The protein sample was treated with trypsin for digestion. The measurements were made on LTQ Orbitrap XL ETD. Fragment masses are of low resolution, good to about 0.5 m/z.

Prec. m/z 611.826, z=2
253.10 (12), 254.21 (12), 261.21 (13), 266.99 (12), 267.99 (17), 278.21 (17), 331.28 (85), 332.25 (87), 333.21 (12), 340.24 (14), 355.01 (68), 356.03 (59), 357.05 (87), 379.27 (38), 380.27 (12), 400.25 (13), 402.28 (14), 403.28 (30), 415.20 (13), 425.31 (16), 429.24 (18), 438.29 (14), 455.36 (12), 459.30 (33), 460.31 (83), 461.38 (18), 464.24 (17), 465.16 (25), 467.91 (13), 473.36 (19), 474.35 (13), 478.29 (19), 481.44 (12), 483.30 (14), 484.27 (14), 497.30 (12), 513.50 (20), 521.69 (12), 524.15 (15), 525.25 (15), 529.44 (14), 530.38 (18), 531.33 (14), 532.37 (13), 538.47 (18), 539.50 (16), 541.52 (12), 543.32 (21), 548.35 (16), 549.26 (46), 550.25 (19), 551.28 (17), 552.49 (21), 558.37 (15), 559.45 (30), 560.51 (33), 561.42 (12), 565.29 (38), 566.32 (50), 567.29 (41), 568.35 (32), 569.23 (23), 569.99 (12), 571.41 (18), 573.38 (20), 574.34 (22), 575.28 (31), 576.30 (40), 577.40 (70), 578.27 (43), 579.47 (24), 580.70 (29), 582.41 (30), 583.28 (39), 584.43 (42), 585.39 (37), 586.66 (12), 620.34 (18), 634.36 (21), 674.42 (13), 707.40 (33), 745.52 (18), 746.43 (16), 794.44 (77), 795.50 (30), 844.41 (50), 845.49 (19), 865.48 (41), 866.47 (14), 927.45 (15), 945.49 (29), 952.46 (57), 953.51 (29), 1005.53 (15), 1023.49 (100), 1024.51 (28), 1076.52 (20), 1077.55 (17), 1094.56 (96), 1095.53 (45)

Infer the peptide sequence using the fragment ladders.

The uncharged mass of the precursor at m/z 611.826 (2+) is 1221.637 Da.

y ions, from the C-terminus, starting at water plus a proton (19.018):
y2 278.21: +259.19 = possibly C(+57.02) + V, or K/Q + M
y3 379.27: +101.06 = T
y4 478.29: +99.02 = V
y5 549.26: +70.97 = A
y6 620.34: +71.08 = A
y7 707.40: +87.06 = S
y8 794.44: +87.04 = S
y9 865.48: +71.04 = A
y10 952.46: +86.98 = S
y11 1023.49: +71.03 = A
y12 1094.56: +71.07 = A
From the final y ion to the full peptide (MH+): 128.08 = K/Q

b ions in order from the N-terminus, measured from a proton (1.007):
b ion 429.24: +428.23 = residues not identified by this step
b ion 674.42: +245.18 = possibly M + N
b ion 844.41: +169.99 = possibly A + V, or G + L/I
b ion 945.49: +101.08 = T
b ion 1076.52: +131.03 = M
Subtracting water and the last b ion from MH+: 128.11 = K/Q

The matched peptide is KAASASSAAVTMK, calculated mass 1221.639 Da. These steps cannot tell K from Q.

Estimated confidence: high, 99%
Marked peaks:
b3-H2O: 253.10
b3-NH3: 254.21
y2: 278.21
b4-H2O: 340.24
y3: 379.27
y3 M+1: 380.27
b5: 429.24
y4: 478.29
y5: 549.26
y5 M+1: 550.25
y6: 620.34
b8: 674.42
y7: 707.40
y8: 794.44
y8 M+1: 795.50
b10: 844.41
b10 M+1: 845.49
y9: 865.48
y9 M+1: 866.47
b11-H2O: 927.45
b11: 945.49
y10: 952.46
y10 M+1: 953.51
y11-H2O: 1005.53
y11: 1023.49
y11 M+1: 1024.51
b12: 1076.52
y12: 1094.56
y12 M+1: 1095.53